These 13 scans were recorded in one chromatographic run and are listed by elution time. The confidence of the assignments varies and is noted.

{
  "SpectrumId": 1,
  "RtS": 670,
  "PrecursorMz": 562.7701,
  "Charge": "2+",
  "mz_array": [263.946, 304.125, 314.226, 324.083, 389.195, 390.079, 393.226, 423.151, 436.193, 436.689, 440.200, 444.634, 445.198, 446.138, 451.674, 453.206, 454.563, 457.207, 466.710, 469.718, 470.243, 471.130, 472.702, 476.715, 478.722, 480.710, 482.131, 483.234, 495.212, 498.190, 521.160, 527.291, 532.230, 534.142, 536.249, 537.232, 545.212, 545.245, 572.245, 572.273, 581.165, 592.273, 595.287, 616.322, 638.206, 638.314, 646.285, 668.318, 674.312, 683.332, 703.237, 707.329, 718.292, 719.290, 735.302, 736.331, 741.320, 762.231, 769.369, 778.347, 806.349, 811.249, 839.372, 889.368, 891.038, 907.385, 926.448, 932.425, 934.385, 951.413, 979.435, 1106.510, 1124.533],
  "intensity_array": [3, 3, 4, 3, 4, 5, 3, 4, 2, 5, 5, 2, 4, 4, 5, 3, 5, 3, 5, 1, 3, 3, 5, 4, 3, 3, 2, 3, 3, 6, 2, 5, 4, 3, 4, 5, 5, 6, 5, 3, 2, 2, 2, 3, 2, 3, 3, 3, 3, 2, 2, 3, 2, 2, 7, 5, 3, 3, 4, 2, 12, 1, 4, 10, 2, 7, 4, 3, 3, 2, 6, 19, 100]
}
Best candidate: QRGDDYATAK
Match probability: 99%
Modifications: none | Taxon: Caulobacter vibrioides
Labelled peaks:
- 445.198: b8-H2O++
- 457.207: b4
- 480.710: b9-H2O++
- 572.245: b5
- 668.318: y6
- 718.292: b6-NH3
- 735.302: b6
- 778.347: a7
- 806.349: b7
- 889.368: b8-H2O
- 907.385: b8
- 979.435: y9-NH3
- 1124.533: parent

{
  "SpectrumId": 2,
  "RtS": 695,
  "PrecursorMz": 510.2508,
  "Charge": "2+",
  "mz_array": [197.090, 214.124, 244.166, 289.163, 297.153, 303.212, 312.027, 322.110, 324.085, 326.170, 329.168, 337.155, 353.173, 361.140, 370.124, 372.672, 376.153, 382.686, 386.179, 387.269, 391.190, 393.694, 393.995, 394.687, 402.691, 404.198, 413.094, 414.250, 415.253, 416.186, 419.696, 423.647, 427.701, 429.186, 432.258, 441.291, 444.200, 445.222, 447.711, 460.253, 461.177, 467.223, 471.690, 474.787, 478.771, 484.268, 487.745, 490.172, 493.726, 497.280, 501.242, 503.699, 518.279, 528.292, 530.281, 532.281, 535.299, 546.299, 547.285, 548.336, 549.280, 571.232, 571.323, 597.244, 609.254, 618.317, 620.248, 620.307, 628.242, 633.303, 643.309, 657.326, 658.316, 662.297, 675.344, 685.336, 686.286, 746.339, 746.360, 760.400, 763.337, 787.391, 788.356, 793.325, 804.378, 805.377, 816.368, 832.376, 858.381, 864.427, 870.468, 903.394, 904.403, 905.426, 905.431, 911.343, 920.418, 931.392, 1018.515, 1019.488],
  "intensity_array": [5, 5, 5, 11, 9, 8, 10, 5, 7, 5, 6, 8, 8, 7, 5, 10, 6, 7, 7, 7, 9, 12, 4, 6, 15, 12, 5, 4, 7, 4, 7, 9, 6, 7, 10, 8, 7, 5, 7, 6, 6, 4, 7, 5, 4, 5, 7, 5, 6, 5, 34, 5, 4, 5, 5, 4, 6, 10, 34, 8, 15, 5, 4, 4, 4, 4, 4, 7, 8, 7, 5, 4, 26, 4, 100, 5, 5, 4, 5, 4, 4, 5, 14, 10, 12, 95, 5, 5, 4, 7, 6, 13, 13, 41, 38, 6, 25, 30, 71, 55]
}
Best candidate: VNMQDEKR
Match probability: 99%
Modifications: none | Taxon: Caulobacter vibrioides
Labelled peaks:
- 197.090: b2-NH3
- 303.212: y2
- 329.168: y5-H2O++
- 394.687: y6-H2O++
- 414.250: y3-H2O
- 432.258: y3
- 501.242: parent-H2O++
- 547.285: y4
- 657.326: y5-H2O
- 658.316: y5-NH3
- 675.344: y5
- 903.394: y7-NH3
- 904.403: y7-NH3 isotope
- 920.418: y7

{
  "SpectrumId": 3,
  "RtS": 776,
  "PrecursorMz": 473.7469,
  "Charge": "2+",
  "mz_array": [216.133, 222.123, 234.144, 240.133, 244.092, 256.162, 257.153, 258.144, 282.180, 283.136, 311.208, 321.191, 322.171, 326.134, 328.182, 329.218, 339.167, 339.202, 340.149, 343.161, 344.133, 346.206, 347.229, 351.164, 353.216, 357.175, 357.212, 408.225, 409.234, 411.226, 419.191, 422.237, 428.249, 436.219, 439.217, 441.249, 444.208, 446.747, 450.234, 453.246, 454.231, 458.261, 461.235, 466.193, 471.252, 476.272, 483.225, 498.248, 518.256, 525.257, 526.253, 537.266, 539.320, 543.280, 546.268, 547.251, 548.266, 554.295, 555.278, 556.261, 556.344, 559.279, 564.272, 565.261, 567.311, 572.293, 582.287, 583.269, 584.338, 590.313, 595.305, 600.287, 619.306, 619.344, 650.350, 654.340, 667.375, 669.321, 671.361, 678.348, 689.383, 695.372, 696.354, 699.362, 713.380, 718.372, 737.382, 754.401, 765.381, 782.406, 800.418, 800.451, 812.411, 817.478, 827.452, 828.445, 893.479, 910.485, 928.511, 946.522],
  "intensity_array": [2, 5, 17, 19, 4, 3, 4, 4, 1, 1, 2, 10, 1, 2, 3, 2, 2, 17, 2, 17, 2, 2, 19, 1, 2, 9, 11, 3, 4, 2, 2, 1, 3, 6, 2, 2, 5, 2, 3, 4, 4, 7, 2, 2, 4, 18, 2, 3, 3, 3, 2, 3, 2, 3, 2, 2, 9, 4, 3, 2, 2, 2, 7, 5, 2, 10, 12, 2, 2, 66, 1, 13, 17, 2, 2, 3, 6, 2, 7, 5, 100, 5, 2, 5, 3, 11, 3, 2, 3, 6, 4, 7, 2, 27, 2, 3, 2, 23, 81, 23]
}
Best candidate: EVVASDAQK
Match probability: 90%
Modifications: none | Taxon: Caulobacter vibrioides
Labelled peaks:
- 258.144: y2-NH3
- 328.182: b3
- 346.206: y3
- 444.208: y4-NH3
- 461.235: y4
- 548.266: y5
- 583.269: b6-H2O
- 619.306: y6
- 718.372: y7
- 800.418: y8-NH3
Looks chimeric with: EKVNELSK, 2+, precursor 473.77. Ions: y2 234.144, y3 347.229, b3 357.212, b4 471.252, y4 476.272, y5 590.313, y6 689.383, b6 713.380, y7 817.478

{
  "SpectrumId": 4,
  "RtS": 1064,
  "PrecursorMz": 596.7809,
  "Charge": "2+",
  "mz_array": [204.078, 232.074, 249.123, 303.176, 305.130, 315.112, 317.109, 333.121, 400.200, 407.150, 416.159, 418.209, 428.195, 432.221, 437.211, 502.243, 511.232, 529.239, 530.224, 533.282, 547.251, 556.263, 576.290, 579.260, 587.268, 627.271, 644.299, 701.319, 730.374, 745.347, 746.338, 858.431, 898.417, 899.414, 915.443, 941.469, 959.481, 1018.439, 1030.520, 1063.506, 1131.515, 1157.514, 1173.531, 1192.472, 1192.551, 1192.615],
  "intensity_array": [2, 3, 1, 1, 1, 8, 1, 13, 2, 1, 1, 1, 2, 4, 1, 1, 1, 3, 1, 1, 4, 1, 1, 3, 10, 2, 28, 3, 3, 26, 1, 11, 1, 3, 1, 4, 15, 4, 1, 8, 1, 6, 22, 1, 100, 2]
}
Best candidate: EFGEHRFDR
Match probability: 90%
Modifications: none | Taxon: Caulobacter vibrioides
Labelled peaks:
- 249.123: a2
- 437.211: y3
- 576.290: y4-NH3
- 730.374: y5
- 898.417: y7-H2O
- 899.414: y7-NH3
- 1018.439: b8
- 1063.506: y8
- 1192.551: parent
Looks chimeric with: C(cam)ATITPDEQR, 2+, precursor 595.78. Ions: b2 232.074, y2 303.176, b3 333.121, y3 432.221, b5 547.251, y5 644.299, y6 745.347, y7 858.431, y8 959.481, y9 1030.520

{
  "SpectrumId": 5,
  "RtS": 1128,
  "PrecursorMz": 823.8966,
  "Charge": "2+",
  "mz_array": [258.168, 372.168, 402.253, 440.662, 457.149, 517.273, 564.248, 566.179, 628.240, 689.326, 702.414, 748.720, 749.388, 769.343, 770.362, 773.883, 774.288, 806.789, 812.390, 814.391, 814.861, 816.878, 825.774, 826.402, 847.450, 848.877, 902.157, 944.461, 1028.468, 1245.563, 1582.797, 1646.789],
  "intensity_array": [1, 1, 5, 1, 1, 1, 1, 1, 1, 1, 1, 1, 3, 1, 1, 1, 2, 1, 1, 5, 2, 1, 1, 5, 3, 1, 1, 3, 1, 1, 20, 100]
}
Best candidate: ARLDAM(ox)QEAQDQVR
Match probability: 60%
Labelled peaks:
- 402.253: y3
- 517.273: y4
- 1245.563: b11
- 1646.789: parent

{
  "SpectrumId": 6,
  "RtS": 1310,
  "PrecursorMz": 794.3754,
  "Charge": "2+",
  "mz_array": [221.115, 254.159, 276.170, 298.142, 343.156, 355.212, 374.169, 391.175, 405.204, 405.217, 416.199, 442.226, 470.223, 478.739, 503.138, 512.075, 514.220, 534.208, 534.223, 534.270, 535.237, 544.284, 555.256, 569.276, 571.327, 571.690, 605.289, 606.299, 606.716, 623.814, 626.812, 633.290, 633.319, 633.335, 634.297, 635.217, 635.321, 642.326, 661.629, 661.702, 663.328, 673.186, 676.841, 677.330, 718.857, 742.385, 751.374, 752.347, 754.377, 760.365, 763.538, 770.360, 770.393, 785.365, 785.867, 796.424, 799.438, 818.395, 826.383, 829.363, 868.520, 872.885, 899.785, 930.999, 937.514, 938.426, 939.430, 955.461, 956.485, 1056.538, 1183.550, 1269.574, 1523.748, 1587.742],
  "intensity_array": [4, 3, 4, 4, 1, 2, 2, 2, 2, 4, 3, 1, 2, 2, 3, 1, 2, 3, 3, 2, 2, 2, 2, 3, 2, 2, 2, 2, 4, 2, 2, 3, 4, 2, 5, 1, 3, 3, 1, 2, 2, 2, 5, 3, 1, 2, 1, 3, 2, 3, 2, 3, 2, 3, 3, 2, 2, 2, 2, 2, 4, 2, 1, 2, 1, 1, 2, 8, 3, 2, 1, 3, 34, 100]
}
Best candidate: TAM(ox)VDVHGQLDETR
Match probability: 90%
Modifications: oxidation on M3 | Taxon: Caulobacter vibrioides
Labelled peaks:
- 276.170: y2
- 405.204: y3
- 470.223: b5-CH4SO
- 534.223: b5
- 633.290: b6
- 633.319: y5
- 752.347: b7-H2O
- 770.360: b7
- 785.365: parent-H2O++
- 785.867: parent-NH3++
- 818.395: y7
- 938.426: y8-NH3
- 955.461: y8
- 1183.550: b11
- 1587.742: parent

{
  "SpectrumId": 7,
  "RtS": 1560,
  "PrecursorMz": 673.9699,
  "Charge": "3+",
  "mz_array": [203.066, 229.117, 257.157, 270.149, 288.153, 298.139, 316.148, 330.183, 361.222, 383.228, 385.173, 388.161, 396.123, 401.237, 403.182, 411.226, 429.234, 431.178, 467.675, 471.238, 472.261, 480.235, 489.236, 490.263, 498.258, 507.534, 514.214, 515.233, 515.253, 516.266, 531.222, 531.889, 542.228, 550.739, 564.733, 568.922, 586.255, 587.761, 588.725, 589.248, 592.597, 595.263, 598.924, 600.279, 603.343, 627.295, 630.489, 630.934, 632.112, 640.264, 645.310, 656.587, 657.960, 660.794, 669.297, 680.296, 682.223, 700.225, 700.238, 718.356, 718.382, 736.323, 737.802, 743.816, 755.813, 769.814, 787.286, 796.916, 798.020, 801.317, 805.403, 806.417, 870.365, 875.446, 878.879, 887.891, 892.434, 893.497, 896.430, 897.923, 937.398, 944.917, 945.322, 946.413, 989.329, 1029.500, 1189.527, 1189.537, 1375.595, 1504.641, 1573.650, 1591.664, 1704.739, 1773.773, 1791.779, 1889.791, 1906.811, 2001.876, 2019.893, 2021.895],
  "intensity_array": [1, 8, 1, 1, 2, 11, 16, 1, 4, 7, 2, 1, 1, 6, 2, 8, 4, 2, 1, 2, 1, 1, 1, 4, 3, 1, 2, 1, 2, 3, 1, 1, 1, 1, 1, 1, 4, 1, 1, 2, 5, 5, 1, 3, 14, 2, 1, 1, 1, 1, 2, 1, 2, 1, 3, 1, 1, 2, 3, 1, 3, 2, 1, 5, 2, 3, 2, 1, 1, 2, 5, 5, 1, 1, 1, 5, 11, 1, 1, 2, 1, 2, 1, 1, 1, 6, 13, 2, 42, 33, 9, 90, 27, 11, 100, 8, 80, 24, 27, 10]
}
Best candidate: IDSLSEGEC(cam)HSSDLESVR
Match probability: 99%
Modifications: carbamidomethylation on C9 | Taxon: Caulobacter vibrioides
Labelled peaks:
- 203.066: internal-DS
- 229.117: b2
- 257.157: y2-NH3
- 288.153: a3
- 298.139: b3-H2O
- 316.148: b3
- 361.222: y3
- 401.237: a4
- 403.182: internal-DSLS
- 411.226: b4-H2O
- 429.234: b4
- 490.263: y4
- 498.258: b5-H2O
- 515.253: y9++
- 516.266: b5
- 564.733: b10++
- 568.922: y15+++
- 586.255: y10-H2O++
- 595.263: y10++
- 603.343: y5
- 627.295: b6-H2O
- 645.310: b6
- 718.382: y6
- 743.816: y13-H2O++
- 805.403: y7
- 887.891: y16-NH3++
- 892.434: y8
- 944.917: y17-H2O++
- 1029.500: y9
- 1189.527: y10
- 1375.595: y12
- 1504.641: y13
- 1573.650: y14-H2O
- 1591.664: y14
- 1704.739: y15
- 1773.773: y16-H2O
- 1791.779: y16
- 1889.791: y17-NH3
- 1906.811: y17
- 2019.893: parent

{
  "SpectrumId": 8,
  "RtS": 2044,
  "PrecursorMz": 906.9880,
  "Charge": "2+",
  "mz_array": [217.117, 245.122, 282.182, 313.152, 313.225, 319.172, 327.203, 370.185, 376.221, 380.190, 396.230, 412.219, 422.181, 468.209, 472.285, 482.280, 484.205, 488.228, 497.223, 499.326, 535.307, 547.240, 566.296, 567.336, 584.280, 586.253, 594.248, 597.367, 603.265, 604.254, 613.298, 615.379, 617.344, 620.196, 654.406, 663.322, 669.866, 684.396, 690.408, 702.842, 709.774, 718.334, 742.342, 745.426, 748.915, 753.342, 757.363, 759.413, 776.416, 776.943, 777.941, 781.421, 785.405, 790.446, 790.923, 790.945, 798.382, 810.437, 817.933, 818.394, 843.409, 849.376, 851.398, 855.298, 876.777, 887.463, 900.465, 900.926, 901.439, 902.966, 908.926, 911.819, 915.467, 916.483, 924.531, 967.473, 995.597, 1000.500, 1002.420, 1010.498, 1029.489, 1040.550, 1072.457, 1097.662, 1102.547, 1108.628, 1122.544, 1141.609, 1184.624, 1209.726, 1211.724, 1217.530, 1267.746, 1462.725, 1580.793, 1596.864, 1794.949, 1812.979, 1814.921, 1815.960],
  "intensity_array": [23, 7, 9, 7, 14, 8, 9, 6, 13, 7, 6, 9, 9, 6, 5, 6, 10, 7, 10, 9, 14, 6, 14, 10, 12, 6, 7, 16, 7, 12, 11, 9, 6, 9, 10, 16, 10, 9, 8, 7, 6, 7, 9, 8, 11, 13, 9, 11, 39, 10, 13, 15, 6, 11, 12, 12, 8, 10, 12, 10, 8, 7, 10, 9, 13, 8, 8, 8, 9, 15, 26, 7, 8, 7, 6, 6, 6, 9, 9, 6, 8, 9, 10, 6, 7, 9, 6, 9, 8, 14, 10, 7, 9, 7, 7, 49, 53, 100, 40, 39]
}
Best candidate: LKAVGQSPTLTLGNDTPT
Match probability: 90%
Modifications: none | Taxon: Caulobacter vibrioides
Labelled peaks:
- 217.117: y2
- 313.225: b3
- 547.240: y5
- 586.253: y6-H2O
- 597.367: b6
- 604.254: y6
- 684.396: b7
- 818.394: y8
- 995.597: b10
- 1209.726: b12
- 1596.864: b16
- 1812.979: parent

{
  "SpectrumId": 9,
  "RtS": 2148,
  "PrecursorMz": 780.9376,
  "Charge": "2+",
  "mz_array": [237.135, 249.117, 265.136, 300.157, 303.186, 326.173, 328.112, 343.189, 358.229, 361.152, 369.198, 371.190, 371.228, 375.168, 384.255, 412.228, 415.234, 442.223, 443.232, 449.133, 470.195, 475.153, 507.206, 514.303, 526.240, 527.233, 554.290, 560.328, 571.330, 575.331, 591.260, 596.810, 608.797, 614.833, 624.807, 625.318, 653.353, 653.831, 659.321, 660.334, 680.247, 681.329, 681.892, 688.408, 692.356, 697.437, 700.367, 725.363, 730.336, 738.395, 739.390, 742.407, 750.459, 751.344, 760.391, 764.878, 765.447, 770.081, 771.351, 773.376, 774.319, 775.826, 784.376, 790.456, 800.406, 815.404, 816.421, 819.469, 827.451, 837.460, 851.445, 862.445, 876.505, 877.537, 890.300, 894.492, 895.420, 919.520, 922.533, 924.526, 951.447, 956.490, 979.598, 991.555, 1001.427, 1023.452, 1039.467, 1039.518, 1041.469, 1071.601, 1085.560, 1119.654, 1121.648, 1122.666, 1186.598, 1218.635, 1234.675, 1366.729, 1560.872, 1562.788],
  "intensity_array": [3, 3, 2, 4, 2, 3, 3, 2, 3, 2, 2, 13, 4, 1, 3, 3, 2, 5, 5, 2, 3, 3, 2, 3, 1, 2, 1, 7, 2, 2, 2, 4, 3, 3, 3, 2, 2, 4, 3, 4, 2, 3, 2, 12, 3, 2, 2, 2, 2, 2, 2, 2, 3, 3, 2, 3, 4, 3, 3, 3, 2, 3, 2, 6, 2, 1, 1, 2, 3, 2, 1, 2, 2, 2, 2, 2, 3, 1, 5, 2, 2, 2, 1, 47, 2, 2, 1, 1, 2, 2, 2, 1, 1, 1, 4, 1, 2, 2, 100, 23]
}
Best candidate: ADLAAKPGSTLLTFR
Match probability: 70%
Other possibilities: ADLAAKPGSTILTFR (20%)
These differ only by I and L, which have the same mass.
Labelled peaks under the best match:
- 300.157: b3
- 371.190: b4
- 442.223: b5
- 560.328: y10++
- 750.459: y6
- 819.469: y7-H2O
- 876.505: y8-H2O
- 894.492: y8
- 991.555: y9
- 1119.654: y10
- 1560.872: parent

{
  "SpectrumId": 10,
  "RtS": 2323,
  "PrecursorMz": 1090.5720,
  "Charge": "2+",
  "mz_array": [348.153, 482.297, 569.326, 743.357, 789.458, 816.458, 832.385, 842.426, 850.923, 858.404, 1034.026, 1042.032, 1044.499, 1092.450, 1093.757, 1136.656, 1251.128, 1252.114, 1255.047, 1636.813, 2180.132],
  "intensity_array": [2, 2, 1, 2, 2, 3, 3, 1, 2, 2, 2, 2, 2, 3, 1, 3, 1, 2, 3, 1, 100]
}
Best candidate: LPITGSVFLAHGEPDATEGLR
Match probability: 60%
Labelled peaks:
- 482.297: b5
- 569.326: b6
- 743.357: y7-H2O
- 1034.026: y20++
- 1044.499: y10
- 1136.656: b11
- 2180.132: parent

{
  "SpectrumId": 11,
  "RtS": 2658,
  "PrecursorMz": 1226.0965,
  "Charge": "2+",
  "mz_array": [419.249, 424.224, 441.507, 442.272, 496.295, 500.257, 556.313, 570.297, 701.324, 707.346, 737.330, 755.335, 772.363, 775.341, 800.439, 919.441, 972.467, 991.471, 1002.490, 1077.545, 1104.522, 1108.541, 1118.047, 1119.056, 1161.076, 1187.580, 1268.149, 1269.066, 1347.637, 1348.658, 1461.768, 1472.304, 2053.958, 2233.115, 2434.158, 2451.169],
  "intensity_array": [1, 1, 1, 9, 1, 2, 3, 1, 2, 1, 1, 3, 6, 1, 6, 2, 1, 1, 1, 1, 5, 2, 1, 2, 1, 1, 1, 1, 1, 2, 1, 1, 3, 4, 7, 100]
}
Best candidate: MSPLANSAFANPTFDSPFNPGLR
Match probability: 90%
Modifications: none | Taxon: Caulobacter vibrioides
Labelled peaks:
- 442.272: y4
- 500.257: b5
- 556.313: y5
- 701.324: b7
- 755.335: b8-NH3
- 772.363: b8
- 800.439: y7
- 919.441: b9
- 972.467: b10-H2O
- 1002.490: y9
- 1104.522: b11
- 1108.541: y21-NH3++
- 2233.115: y21
- 2451.169: parent

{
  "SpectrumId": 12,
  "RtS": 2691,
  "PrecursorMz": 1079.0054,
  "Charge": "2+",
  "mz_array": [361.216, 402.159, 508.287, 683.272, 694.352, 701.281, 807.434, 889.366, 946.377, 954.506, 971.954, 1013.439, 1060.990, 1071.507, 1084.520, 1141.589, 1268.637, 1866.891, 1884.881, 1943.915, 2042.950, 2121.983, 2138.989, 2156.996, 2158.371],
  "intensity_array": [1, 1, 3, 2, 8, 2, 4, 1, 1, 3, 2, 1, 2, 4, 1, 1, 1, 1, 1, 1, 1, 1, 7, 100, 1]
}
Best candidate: NTGEGGGGASTGAWFIGEFVSR
Match probability: 99%
Modifications: none | Taxon: Caulobacter vibrioides
Labelled peaks:
- 361.216: y3
- 402.159: b4
- 508.287: y4
- 683.272: b9-H2O
- 694.352: y6
- 701.281: b9
- 807.434: y7
- 889.366: b11
- 946.377: b12
- 954.506: y8
- 1268.637: y11
- 1866.891: y19-H2O
- 1884.881: y19
- 2042.950: y21
- 2156.996: parent

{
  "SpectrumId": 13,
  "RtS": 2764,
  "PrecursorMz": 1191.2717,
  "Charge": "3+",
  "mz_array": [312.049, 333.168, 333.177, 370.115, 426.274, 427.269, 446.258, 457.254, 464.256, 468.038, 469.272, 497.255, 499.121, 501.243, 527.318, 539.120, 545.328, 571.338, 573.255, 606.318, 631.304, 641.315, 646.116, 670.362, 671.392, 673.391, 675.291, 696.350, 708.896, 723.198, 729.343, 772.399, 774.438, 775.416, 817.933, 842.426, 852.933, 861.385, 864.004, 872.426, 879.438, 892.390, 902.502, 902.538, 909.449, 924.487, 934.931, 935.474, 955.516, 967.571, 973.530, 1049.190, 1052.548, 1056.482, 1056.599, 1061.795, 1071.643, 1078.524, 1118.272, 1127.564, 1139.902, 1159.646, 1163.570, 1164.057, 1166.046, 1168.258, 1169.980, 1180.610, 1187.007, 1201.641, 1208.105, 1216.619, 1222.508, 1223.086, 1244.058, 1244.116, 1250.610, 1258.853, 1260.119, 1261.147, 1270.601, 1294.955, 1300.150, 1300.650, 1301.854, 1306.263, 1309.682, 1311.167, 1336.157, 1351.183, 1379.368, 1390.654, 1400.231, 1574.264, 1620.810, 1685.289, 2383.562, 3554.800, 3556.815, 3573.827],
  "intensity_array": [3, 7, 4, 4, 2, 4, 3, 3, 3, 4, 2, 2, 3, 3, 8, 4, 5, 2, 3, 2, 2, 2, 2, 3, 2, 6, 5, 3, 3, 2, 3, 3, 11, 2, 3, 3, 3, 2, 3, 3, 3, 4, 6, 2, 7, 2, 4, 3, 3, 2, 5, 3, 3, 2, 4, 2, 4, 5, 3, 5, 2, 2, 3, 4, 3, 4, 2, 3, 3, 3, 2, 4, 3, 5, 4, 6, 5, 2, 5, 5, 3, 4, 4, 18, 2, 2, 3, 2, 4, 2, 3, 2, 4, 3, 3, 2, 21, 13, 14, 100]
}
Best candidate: GVLGVTDEALVSTDFNHIAESSTAALAQTQVIEGK
Match probability: 90%
Modifications: none | Taxon: Caulobacter vibrioides
Labelled peaks:
- 333.177: y3
- 426.274: b5
- 446.258: y4
- 527.318: b6
- 545.328: y5
- 673.391: y6
- 708.896: y14++
- 774.438: y7
- 842.426: b9
- 902.502: y8
- 955.516: b10
- 973.530: y9
- 1078.524: b21++
- 1163.570: b23-H2O++
- 1164.057: b23-NH3++
- 1208.105: b24++
- 1250.610: y24-H2O++
- 1300.150: b26++
- 1300.650: y25-NH3++

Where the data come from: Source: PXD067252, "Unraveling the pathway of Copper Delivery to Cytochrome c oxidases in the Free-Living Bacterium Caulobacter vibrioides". Sample source (organism): Caulobacter vibrioides NA1000. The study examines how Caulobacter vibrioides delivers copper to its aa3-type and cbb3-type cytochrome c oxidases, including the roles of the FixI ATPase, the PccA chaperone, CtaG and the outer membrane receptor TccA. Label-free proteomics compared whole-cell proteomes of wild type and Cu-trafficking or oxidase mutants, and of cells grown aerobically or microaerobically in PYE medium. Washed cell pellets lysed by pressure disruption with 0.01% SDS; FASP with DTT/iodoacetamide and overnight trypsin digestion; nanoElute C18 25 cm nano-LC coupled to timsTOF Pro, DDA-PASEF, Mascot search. Proteins were digested with trypsin. MS/MS acquired on timsTOF Pro.